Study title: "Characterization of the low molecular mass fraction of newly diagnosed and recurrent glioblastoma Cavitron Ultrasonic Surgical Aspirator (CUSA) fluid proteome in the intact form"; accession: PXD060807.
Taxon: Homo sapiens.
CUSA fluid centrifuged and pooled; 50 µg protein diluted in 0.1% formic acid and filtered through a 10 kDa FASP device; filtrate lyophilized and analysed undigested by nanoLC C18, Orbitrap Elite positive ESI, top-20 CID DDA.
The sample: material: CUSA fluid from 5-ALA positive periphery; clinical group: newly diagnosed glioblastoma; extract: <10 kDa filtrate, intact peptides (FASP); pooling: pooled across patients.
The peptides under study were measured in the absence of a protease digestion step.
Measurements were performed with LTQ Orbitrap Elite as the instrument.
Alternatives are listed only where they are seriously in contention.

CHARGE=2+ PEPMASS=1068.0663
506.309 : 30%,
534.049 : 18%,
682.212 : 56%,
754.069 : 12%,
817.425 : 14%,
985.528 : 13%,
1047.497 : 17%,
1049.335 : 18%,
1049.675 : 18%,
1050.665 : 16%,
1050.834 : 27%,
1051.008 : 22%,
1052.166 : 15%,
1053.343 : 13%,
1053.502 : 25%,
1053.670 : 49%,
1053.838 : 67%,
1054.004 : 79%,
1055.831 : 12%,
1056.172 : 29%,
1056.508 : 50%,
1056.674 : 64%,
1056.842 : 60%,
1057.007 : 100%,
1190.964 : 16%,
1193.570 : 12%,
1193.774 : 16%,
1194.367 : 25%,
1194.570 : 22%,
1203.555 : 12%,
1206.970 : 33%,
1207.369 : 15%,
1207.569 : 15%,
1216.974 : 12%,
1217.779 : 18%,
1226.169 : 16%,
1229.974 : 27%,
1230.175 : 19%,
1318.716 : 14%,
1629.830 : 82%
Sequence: LAAHLPAEFTPAVHASLDKF (confidence 60%) / something else (confidence 40%)
Fragment ions:
506.309	b5+
817.425	y7+
985.528	b19++
1318.716	b13+
1629.830	y15+